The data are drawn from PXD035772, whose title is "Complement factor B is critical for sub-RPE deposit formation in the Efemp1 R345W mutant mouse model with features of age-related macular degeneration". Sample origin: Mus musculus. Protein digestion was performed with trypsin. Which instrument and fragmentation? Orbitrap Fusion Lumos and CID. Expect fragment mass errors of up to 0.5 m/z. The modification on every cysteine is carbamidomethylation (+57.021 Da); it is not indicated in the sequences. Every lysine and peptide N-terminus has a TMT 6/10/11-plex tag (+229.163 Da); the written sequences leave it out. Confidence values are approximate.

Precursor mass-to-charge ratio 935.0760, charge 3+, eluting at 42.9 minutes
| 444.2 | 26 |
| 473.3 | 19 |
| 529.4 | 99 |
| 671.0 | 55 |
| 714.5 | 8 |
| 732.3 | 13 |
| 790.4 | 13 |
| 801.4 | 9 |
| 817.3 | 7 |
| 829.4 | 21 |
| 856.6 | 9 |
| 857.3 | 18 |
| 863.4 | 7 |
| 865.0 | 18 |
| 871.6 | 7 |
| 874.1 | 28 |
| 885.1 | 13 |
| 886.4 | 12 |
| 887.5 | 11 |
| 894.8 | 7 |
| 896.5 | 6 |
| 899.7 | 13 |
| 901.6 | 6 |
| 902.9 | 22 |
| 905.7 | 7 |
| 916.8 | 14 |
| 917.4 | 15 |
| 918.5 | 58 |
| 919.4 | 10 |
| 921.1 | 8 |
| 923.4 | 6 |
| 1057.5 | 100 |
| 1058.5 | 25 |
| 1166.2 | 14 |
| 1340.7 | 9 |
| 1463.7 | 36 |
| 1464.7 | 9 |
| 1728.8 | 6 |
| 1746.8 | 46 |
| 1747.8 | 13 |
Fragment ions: 1057.5: y10; 529.4: y10++; 918.5: b7; 671.0: y13++; 1746.8: b16; 1463.7: b13; 874.1: b16++; 444.2: y8++; 1058.5: y10 isotope; 473.3: y4; 857.3: y17-H2O++; 865.0: b16-H2O++; 1166.2: b22++; 1747.8: b16 isotope; 732.3: b5; 790.4: y7; 887.5: y8; 919.4: b7 isotope; 1340.7: y13; 1464.7: b13 isotope; 714.5: y14++; 894.8: y18++; 817.3: b15++; 1728.8: b16-H2O
Assignment: GDNSEGEPGCSGSP[+15.9949]GLP[+15.9949]GPP[+15.9949]GM[+15.9949]P[+15.9949]GQR, 35%
Precursor neutral mass: 2802.206 Da